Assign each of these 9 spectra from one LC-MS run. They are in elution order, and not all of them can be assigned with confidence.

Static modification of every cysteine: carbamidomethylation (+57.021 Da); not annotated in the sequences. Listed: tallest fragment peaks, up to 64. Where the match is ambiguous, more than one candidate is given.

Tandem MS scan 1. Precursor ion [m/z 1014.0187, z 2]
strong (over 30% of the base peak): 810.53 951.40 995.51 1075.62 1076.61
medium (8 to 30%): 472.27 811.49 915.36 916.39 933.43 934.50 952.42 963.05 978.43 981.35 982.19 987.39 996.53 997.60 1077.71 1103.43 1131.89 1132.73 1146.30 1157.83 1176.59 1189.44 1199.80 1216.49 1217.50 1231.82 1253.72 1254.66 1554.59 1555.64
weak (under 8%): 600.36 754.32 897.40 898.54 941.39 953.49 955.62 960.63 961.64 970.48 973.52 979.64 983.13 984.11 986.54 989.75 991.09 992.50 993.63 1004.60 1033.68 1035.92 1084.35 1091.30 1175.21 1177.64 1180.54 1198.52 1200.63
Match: ALQDM[+15.9949]SSTTPPAPLQPSIR at M+1
Certainty: fairly high, 90%
Alternative assignments: none close
Protein match: Phosphatidylinositol 3,4,5-trisphosphate 5-phosphatase 2 (INPPL1, A0A3Q2HBU7)
Labelled peaks: y4+ 472.27, y5+ 600.36, y7+ 810.53, y7+ isotope 811.49, b9-H2O+ 933.43, b9-H2O+ isotope 934.50, b9+ 951.40, b9+ isotope 952.42, y9-H2O+ 960.63, y9-NH3+ 961.64, y9+ or y18++ 978.43, prec-H2O++ 1004.60, y10+ 1075.62, y10+ isotope 1076.61, y11+ 1176.59, y11+ isotope 1177.64, b12-H2O+ 1198.52, b12+ 1216.49, b12+ isotope 1217.50, b15+ 1554.59, b15+ isotope 1555.64

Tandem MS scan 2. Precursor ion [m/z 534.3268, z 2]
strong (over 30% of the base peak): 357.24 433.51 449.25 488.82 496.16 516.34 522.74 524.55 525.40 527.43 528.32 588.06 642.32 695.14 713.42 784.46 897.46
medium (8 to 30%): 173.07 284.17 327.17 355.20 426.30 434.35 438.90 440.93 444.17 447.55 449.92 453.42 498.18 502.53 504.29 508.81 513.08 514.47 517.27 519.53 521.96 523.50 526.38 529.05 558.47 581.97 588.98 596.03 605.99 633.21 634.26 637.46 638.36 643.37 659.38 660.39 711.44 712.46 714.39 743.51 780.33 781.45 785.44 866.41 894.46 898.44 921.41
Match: AVLAAN[+0.9840]GLPLK
Certainty: fairly high, 95%
Alternative assignments: none close
Protein match: 3 beta-hydroxysteroid dehydrogenase/Delta 5-->4-isomerase (HSD3B, O46516)
Labelled peaks: b3+ 284.17, a4+ 327.17, b4+ 355.20, y3+ 357.24, b5+ 426.30, y9++ 449.25, prec-H2O++ 525.40, y5+ 527.43, y6+ 642.32, y6+ isotope 643.37, b8+ 711.44, b8+ isotope 712.46, y7+ 713.42, y7+ isotope 714.39, y8+ 784.46, y8+ isotope 785.44, y9+ 897.46, y9+ isotope 898.44

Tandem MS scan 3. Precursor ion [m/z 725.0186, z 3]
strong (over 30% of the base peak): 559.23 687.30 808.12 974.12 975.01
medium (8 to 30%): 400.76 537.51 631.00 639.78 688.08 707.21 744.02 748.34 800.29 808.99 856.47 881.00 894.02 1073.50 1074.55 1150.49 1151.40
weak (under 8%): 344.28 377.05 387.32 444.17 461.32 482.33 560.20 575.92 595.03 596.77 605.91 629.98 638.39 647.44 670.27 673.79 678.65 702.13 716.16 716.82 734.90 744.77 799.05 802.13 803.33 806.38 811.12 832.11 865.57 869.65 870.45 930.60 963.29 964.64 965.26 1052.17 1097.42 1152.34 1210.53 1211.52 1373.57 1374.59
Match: LISVDTEHSDIYLQN[+0.9840]GPDR
Certainty: fairly high, 90%
Alternative assignments: none close
Protein match: Ceruloplasmin (CP, F6PQ46)
Labelled peaks: y6++ 344.28, y3+ 387.32, y7++ 400.76, y4+ 444.17, y5+ 559.23, y5+ isotope 560.20, b11++ 605.91, y11-H2O++ 631.00, y11++ 639.78, y6-NH3+ 670.27, y6+ 687.30, b13++ 744.02, y7+ 800.29, b14++ 808.12, b15-H2O++ 856.47, b15++ 865.57, y15++ 881.00, b16++ 894.02, y16++ 930.60, y8+ 963.29, y17++ 974.12, b10+ 1097.42, b11+ 1210.53, b11+ isotope 1211.52, b12+ 1373.57

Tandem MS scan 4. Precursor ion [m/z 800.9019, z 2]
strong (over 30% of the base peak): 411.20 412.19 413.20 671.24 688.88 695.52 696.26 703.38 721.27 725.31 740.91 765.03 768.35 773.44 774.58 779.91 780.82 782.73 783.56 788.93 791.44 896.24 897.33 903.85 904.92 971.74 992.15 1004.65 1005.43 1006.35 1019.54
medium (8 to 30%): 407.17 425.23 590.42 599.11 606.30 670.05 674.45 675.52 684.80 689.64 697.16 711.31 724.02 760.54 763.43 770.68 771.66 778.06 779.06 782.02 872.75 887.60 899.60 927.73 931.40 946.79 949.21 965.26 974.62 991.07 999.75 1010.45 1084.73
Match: AM[+15.9949]ITYTEALEQVSK at M+1
Certainty: medium, 65%
Alternative assignments: other (very low, 35%)
Labelled peaks: y5+ 590.42, y6+ 703.38, y13++ 765.03, y7+ 774.58, prec-H2O++ 791.44, y9+ 1004.65, b9+ 1010.45

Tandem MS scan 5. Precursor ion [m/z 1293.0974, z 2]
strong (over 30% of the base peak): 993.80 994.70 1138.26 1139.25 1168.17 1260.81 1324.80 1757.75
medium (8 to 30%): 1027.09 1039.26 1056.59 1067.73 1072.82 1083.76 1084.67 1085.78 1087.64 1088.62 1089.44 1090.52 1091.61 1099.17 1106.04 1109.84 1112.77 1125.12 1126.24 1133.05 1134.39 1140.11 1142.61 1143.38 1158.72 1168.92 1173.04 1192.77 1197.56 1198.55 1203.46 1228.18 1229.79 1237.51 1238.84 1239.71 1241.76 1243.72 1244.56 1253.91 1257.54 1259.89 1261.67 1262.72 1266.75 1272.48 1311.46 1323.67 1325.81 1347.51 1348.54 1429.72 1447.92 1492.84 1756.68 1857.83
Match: TPADEVNTPAQINEM[+15.9949]FDSIAYNK at M+1
Certainty: very low, 35%
Alternative assignments: other (medium, 65%)
Labelled peaks: b12+ 1237.51, y11+ 1347.51, y11+ isotope 1348.54, y15+ or b16-H2O+ 1756.68, b16-NH3+ 1757.75, y16+ 1857.83

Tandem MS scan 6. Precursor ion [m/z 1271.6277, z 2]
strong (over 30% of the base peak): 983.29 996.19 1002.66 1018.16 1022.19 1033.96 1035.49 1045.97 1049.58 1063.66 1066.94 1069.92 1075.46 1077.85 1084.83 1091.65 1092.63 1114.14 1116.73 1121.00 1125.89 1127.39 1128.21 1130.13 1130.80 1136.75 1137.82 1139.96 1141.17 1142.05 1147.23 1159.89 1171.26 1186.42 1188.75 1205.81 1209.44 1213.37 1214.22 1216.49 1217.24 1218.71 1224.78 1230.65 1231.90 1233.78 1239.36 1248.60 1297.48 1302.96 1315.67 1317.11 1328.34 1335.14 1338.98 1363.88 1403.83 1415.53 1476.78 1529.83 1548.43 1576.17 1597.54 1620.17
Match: AHRWGTPAPAADLLHRCAQCPR at M+1
Certainty: very low, 20%
Alternative assignments: GITSGPMYGP[+15.9949]GQ[+0.9840]SSFLNIELISEK (very low, 10%); other (medium, 70%)
Labelled peaks for the first candidate: y8+ 1084.83, b11+ 1116.73, b12+ 1231.90

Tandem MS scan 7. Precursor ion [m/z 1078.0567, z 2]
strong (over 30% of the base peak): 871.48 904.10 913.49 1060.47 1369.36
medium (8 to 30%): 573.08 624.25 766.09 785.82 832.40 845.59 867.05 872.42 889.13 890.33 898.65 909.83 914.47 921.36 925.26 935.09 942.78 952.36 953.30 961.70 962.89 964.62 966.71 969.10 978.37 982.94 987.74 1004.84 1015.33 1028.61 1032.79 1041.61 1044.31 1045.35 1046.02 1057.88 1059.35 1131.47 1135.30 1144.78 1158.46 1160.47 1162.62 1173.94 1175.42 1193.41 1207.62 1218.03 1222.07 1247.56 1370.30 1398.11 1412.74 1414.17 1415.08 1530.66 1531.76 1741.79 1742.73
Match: VVDVPNPPFDLELTDQLDK at M+1
Certainty: medium, 70%
Alternative assignments: other (very low, 30%)
Labelled peaks: b6+ 624.25, y13++ 766.09, y7+ 832.40, y15++ 871.48, b11-H2O+ 1175.42, b11+ 1193.41, y13+ 1530.66, y13+ isotope 1531.76, y15+ 1741.79, y15+ isotope 1742.73

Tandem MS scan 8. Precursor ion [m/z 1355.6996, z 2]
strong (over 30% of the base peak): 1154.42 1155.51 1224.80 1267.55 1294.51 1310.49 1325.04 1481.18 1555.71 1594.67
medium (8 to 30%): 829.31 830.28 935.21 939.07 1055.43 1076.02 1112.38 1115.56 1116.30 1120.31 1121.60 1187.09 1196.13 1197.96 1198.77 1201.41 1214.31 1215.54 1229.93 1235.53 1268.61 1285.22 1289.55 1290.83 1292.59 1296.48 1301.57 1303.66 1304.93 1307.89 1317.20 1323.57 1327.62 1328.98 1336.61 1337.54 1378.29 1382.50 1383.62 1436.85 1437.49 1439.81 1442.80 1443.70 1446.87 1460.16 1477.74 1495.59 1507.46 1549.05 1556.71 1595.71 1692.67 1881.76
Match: M[+15.9949]VEEIGVELVVLDLPDLPEDELAR at M+1
Certainty: medium, 75%
Alternative assignments: other (very low, 25%)
Labelled peaks: y7+ 829.31, b10+ 1115.56, y10+ 1154.42, y10+ isotope 1155.51, y11+ 1267.55, y11+ isotope 1268.61, b12+ 1327.62, y12+ 1382.50, y12+ isotope 1383.62, y13+ 1495.59, b14+ 1555.71, b14+ isotope 1556.71, y14+ 1594.67, y14+ isotope 1595.71

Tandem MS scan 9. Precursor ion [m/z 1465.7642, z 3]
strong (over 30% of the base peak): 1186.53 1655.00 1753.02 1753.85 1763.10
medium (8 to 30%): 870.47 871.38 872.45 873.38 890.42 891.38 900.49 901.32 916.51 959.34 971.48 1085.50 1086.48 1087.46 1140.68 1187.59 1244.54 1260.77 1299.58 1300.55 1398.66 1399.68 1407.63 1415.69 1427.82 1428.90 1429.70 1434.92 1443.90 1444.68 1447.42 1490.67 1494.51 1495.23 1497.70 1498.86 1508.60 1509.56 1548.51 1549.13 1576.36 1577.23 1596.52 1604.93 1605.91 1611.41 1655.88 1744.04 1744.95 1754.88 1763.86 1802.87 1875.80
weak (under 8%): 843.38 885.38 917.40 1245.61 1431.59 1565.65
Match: LAELNSYVPVSAYTGPLVEDFLSGFQVVVLTNTPLEDQLR at M+1
Certainty: fairly high, 90%
Alternative assignments: none close
Protein match: Ubiquitin-like modifier-activating enzyme 1 (UBA1, A0A9L0SGW6)
Labelled peaks: y7+ 870.47, y7+ isotope 871.38, b8-NH3+ 873.38, b8+ 890.42, b8+ isotope 891.38, y8+ 971.48, y9+ 1085.50, b10+ 1086.48, b10+ isotope 1087.46, y10+ 1186.53, y10+ isotope 1187.59, b12+ 1244.54, b12+ isotope 1245.61, y22++ 1260.77, y11+ 1299.58, y11+ isotope 1300.55, y12+ 1398.66, b13+ 1407.63, y25++ 1415.69, y26++ 1443.90, b14-H2O+ 1490.67, y27++ 1494.51, y13+ 1497.70, b28++ 1498.86, b14+ 1508.60, b14+ isotope 1509.56, b29++ 1548.51, b15+ 1565.65, b30++ 1604.93, y29++ 1611.41, y30++ 1655.00, y32++ 1753.02, b33++ 1763.10

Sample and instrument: The sample derives from Equus caballus. Tissue homogenized in RIPA buffer, SDS-PAGE, gel bands excised, in-gel trypsin digestion; nanoLC on PepMap C18 with a 60 min gradient, Orbitrap Fusion positive mode, DDA with CID ion-trap MS/MS. Digestion was done with trypsin. Measured on Orbitrap Fusion. Fragments were measured at unit resolution, so match them within 0.5 m/z.